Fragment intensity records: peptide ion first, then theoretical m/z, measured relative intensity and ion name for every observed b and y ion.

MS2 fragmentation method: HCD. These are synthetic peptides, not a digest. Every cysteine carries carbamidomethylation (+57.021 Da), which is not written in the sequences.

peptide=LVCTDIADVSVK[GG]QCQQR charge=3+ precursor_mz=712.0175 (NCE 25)
175.119/11.0 <y1>,
213.160/18.0 <b2>,
373.190/11.0 <b3>,
481.235/8.0 <y6²⁺>,
530.769/7.0 <y7²⁺>,
574.285/8.0 <y8²⁺>,
591.267/11.0 <y4>,
623.820/6.0 <y9²⁺>,
716.852/15.0 <y11²⁺>,
719.325/20.0 <y5>,
773.386/15.0 <b7>,
830.907/19.0 <y13²⁺>,
881.431/31.0 <y14²⁺>,
961.463/100.0 <y6>,
1147.564/25.0 <y8>,
1361.659/7.0 <y10>

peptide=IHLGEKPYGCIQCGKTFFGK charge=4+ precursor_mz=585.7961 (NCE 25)
147.113/2.4 <y1>,
204.134/2.4 <y2>,
251.150/36.9 <b2>,
364.234/13.1 <b3>,
469.758/1.2 <b8²⁺>,
550.298/2.4 <b5>,
554.930/11.9 <y14³⁺>,
578.284/3.6 <b10²⁺>,
581.289/7.1 <b15³⁺>,
593.308/1.2 <y10²⁺>,
597.629/3.6 <y15³⁺>,
599.319/3.6 <y5>,
634.826/1.2 <b11²⁺>,
659.650/31.0 <y17³⁺>,
678.393/2.4 <b6>,
697.345/100.0 <y18³⁺>,
698.856/2.4 <b12²⁺>,
701.834/7.1 <y12²⁺>,
743.031/6.0 <y19³⁺>,
783.366/4.8 <y13²⁺>,
784.435/1.2 <y7>,
831.892/13.1 <y14²⁺>,
944.466/3.6 <y8>

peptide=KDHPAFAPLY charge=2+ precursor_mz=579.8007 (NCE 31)
182.081/58.0 <y1>,
244.129/5.0 <b2>,
275.143/2.0 <b5²⁺>,
295.165/15.0 <y2>,
348.677/5.0 <b6²⁺>,
381.188/25.0 <b3>,
384.195/35.0 <b7²⁺>,
392.218/58.0 <y3>,
432.722/100.0 <b8²⁺>,
463.255/9.0 <y4>,
478.241/5.0 <b4>,
489.264/17.0 <b9²⁺>,
549.278/6.0 <b5>,
696.346/9.0 <b6>,
767.383/60.0 <b7>,
778.413/3.0 <y7>,
864.436/2.0 <b8>,
977.520/18.0 <b9>

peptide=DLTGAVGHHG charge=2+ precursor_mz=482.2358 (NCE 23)
213.098/9.0 <y2>,
229.118/48.0 <b2>,
289.146/3.0 <y6²⁺>,
317.656/4.0 <y7²⁺>,
330.166/26.0 <b3>,
350.157/4.0 <y3>,
368.180/100.0 <y8²⁺>,
387.187/4.0 <b4>,
407.179/49.0 <y4>,
424.722/19.0 <y9²⁺>,
444.720/5.0 <b9²⁺>,
458.225/18.0 <b5>,
506.247/32.0 <y5>,
577.284/16.0 <y6>,
634.306/77.0 <y7>,
735.353/84.0 <y8>,
751.373/2.0 <b8>

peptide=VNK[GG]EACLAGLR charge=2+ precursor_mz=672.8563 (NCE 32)
175.119/12.0 <y1>,
214.119/8.0 <b2>,
288.203/3.0 <y2>,
345.224/19.0 <y3>,
416.262/22.0 <y4>,
456.257/18.0 <b3>,
529.346/17.0 <y5>,
566.301/33.0 <y9²⁺>,
623.322/18.0 <y10²⁺>,
689.376/48.0 <y6>,
760.413/98.0 <y7>,
889.456/100.0 <y8>,
1057.510/3.0 <b9>,
1131.594/26.0 <y9>,
1245.637/5.0 <y10>

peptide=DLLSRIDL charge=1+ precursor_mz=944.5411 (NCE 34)
229.118/34.0 <b2>,
247.129/2.0 <y2>,
342.202/26.0 <b3>,
360.213/3.0 <y3>,
429.234/9.0 <b4>,
516.314/5.0 <y4>,
585.336/35.0 <b5>,
603.346/7.0 <y5>,
698.420/20.0 <b6>,
716.430/23.0 <y6>,
813.446/77.0 <b7>,
829.514/100.0 <y7>

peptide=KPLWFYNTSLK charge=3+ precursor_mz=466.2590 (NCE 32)
147.113/28.0 <y1>,
226.155/22.0 <b2>,
260.197/22.0 <y2>,
263.163/2.0 <b4²⁺>,
339.239/26.0 <b3>,
347.229/30.0 <y3>,
448.277/41.0 <y4>,
525.318/49.0 <b4>,
562.320/87.0 <y5>,
672.387/100.0 <b5>,
725.383/55.0 <y6>,
835.450/13.0 <b6>,
872.451/12.0 <y7>,
949.493/2.0 <b7>,
1058.531/2.0 <y8>

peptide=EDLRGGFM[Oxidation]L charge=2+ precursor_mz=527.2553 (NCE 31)
132.102/22.0 <y1>,
245.077/6.0 <b2>,
279.137/17.0 <y2>,
514.262/5.0 <b4>,
628.305/12.0 <b6>,
696.350/7.0 <y6>,
775.373/100.0 <b7>,
922.409/27.0 <b8>

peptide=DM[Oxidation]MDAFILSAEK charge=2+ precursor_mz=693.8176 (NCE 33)
147.113/14.0 <y1>,
263.070/100.0 <b2>,
276.155/10.0 <y2>,
347.193/18.0 <y3>,
394.110/11.0 <b3>,
434.225/56.0 <y4>,
509.137/13.0 <b4>,
547.309/46.0 <y5>,
580.174/6.0 <b5>,
660.393/32.0 <y6>,
727.243/5.0 <b6>,
807.461/39.0 <y7>,
840.327/3.0 <b7>,
878.498/42.0 <y8>,
993.525/55.0 <y9>,
1124.566/65.0 <y10>

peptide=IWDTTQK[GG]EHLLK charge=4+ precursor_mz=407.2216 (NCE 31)
147.113/100.0 <y1>,
255.674/6.0 <y4²⁺>,
260.197/69.0 <y2>,
300.171/46.0 <b2>,
320.195/6.0 <y5²⁺>,
373.281/38.0 <y3>,
415.198/32.0 <b3>,
441.264/33.0 <y6²⁺>,
493.925/6.0 <b11³⁺>,
505.293/15.0 <y7²⁺>,
510.340/40.0 <y4>,
516.245/19.0 <b4>,
555.817/48.0 <y8²⁺>,
606.341/22.0 <y9²⁺>,
639.382/42.0 <y5>,
663.854/33.0 <y10²⁺>,
881.520/25.0 <y6>,
1009.579/11.0 <y7>,
1110.627/4.0 <y8>

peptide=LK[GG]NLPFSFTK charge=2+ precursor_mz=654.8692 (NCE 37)
147.113/14.0 <y1>,
248.160/20.0 <y2>,
356.229/10.0 <b2>,
395.229/15.0 <y3>,
470.272/22.0 <b3>,
482.261/27.0 <y4>,
583.356/8.0 <b4>,
629.329/8.0 <y5>,
726.382/100.0 <y6>,
827.477/1.0 <b6>,
839.466/19.0 <y7>,
914.509/2.0 <b7>,
953.509/31.0 <y8>,
1195.647/4.0 <y9>

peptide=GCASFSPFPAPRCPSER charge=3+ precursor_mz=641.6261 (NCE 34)
175.119/27.0 <y1>,
218.059/38.0 <b2>,
289.096/10.0 <b3>,
304.162/2.0 <y2>,
376.129/4.0 <b4>,
451.219/5.0 <y7²⁺>,
488.246/4.0 <y4>,
535.264/21.0 <y9²⁺>,
608.798/5.0 <y10²⁺>,
648.277/3.0 <y5>,
657.325/83.0 <y11²⁺>,
700.841/82.0 <y12²⁺>,
774.375/55.0 <y13²⁺>,
817.891/94.0 <y14²⁺>,
853.409/100.0 <y15²⁺>,
901.431/1.0 <y7>,
1069.521/2.0 <y9>

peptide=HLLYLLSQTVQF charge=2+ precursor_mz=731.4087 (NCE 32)
166.086/71.9 <y1>,
251.150/34.4 <b2>,
294.145/54.2 <y2>,
364.234/20.8 <b3>,
377.237/12.5 <b6²⁺>,
420.753/8.3 <b7²⁺>,
484.782/6.2 <b8²⁺>,
527.298/33.3 <b4>,
535.306/26.0 <b9²⁺>,
640.382/61.5 <b5>,
753.466/100.0 <b6>,
840.498/22.9 <b7>,
968.556/19.8 <b8>,
1069.604/28.1 <b9>,
1168.672/14.6 <b10>